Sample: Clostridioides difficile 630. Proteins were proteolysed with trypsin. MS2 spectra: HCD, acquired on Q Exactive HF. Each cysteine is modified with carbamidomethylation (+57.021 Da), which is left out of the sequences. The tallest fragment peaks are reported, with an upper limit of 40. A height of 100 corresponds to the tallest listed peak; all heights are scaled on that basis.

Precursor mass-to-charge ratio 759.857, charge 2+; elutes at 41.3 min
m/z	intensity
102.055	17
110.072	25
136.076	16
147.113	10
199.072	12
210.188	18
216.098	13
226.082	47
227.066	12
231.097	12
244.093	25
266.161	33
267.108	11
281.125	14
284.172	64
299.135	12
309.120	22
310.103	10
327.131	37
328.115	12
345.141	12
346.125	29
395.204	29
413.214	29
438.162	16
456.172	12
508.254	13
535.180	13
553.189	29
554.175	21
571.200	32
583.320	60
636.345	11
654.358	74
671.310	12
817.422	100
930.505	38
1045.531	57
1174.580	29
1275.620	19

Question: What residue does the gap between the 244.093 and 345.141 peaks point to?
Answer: The peaks are 101.048 apart, matching threonine (T) with residue mass 101.048.

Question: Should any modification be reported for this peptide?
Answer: None.

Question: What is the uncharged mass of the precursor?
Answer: 1517.699 Da, the result of (m/z minus 1.00728) times 2.

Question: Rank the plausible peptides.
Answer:
1. ENTEDLYAGIEHK, 99%

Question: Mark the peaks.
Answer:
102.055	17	a1
110.072	25	imm. H
136.076	16	imm. Y
147.113	10	y1
199.072	12	?
210.188	18	?
216.098	13	a2
226.082	47	b2-18
227.066	12	b2-17
231.097	12	int TE
244.093	25	b2
266.161	33	y2-18
267.108	11	int EH
281.125	14	?
284.172	64	y2
299.135	12	?
309.120	22	?
310.103	10	?
327.131	37	b3-18
328.115	12	b3-17
345.141	12	b3
346.125	29	int TED
395.204	29	y3-18
413.214	29	y3
438.162	16	?
456.172	12	b4-18
508.254	13	?
535.180	13	?
553.189	29	?
554.175	21	?
571.200	32	b5-18
583.320	60	y5
636.345	11	y6-18
654.358	74	y6
671.310	12	?
817.422	100	y7
930.505	38	y8
1045.531	57	y9
1174.580	29	y10
1275.620	19	y11

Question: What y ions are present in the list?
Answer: y1, y2, y3, y5, y6, y7, y8, y9, y10 and y11.

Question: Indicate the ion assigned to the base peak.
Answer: What appears at m/z 817.422 is y7, namely the last 7 residues (YAGIEHK), charge 1+.